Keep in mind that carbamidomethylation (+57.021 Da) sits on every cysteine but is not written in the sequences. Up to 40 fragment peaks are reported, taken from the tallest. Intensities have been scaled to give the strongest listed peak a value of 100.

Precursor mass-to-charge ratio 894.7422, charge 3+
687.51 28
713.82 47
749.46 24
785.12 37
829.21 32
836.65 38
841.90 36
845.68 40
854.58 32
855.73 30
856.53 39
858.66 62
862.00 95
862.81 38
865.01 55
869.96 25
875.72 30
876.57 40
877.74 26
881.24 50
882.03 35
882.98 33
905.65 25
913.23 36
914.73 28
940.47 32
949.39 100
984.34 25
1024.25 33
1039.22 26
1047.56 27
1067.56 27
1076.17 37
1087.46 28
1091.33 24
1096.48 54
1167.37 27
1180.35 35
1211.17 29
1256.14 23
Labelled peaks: 1024.25 -> y10, 713.82 -> y13²⁺, 749.46 -> y14²⁺, 841.90 -> y16²⁺, 1076.17 -> y21²⁺, 785.12 -> b8, 913.23 -> b9, 858.66 -> b17²⁺, 914.73 -> b18²⁺, 1096.48 -> b21²⁺, 1039.22 -> b11-H2O, 1167.37 -> b12-H2O, 905.65 -> b18-H2O²⁺, 1087.46 -> b21-H2O²⁺, 1091.33 -> b22-H3PO4²⁺, 949.39 -> y18²⁺ or b19-H3PO4²⁺, 1047.56 -> y20²⁺ or b21-H3PO4²⁺, 862.00 -> precursor-H3PO4³⁺
Leading candidate: ATEETGPVQSGQANCQGLS(ph)PVSVASK (good)
Calculated mass: 2681.2004 Da
Precursor mass error: +1.6 ppm
Intensity explained: 50%
Backbone bonds with an ion: 10 of 25
Protein match: Zinc finger transcription factor Trps1 (Trps1, Q925H1)
Taxon: Mus musculus

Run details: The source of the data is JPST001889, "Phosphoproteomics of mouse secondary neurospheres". The sample was sourced from Mus musculus. Proteins extracted from secondary neurospheres, digested, phosphopeptides enriched by HAMMOC (hydroxy acid-modified metal oxide chromatography), label-free nanoLC-MS/MS on LTQ Orbitrap, Mascot search, phosphopeptide peak areas clustered. Sample conditions: material: secondary neurospheres (neural stem cells). The proteins were cleaved with trypsin. Spectrometer: LTQ Orbitrap. Fragment tolerance: 0.5 m/z.